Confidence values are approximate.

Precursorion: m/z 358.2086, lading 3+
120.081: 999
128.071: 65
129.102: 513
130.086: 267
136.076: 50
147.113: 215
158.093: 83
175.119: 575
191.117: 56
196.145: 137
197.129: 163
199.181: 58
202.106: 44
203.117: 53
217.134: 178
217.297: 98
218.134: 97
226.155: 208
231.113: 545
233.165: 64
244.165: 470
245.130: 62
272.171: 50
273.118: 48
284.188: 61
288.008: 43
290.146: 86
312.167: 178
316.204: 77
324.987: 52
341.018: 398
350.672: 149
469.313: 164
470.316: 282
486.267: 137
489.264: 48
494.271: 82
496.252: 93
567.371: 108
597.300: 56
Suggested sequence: KKEQANNIK, probability 0.90
Calculated mass: 1071.6037 Da; Error: +0.3 ppm; Share of listed intensity explained: 14%; Cleavages seen: 2 of 8; Precursor neutral mass: 1071.604 Da; Order not shown by the fragments: E3-I8
Labelled peaks:
- b2 2+, 129.102
- y1-NH3, 130.086
- y1, 147.113

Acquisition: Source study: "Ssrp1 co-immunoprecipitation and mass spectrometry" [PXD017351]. The sample originates from Mus musculus. Anti-HA magnetic bead immunoprecipitation from cell lysates, SDS elution, SDS-PAGE, digestion and labelling; EASY-nLC 1200 coupled to Q Exactive HF-X; searched with Proteome Discoverer 2.2. Recorded for this sample: strain: E14 embryonic stem cells; material: cells; treatment: bait: 3HA-Ssrp1; extract: anti-HA immunoprecipitation. The digest was prepared with trypsin. The technique used to fragment the peptides was HCD.